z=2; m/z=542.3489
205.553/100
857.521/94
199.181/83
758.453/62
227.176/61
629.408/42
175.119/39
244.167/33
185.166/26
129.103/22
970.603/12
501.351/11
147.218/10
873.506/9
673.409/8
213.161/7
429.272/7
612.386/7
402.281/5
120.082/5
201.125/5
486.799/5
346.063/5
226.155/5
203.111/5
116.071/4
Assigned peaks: [(857.521, "y7"), (199.181, "a2"), (758.453, "y6"), (227.176, "b2"), (629.408, "y5"), (175.119, "y1"), (185.166, "internal LV-CO"), (970.603, "y8"), (501.351, "y4"), (213.161, "internal LV"), (612.386, "y5-NH3"), (402.281, "y3")]
Matches:
1. ILVEQVVKR, 99%
Modifications: none; Formula: C49H90N14O13; Monoisotopic mass: 1082.6812 Da; Intensity explained: 67%; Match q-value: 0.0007; Source protein: Inosine-5'-monophosphate dehydrogenase related protein II (PF1953, Q8TZN4); Residues: 5-13; Stretches of unproven order: V7-K8

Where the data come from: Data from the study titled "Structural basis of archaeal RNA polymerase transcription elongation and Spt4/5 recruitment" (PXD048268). Source species: Pyrococcus furiosus. Protein cleavage by trypsin. Mass spectrometer: Q Exactive HF.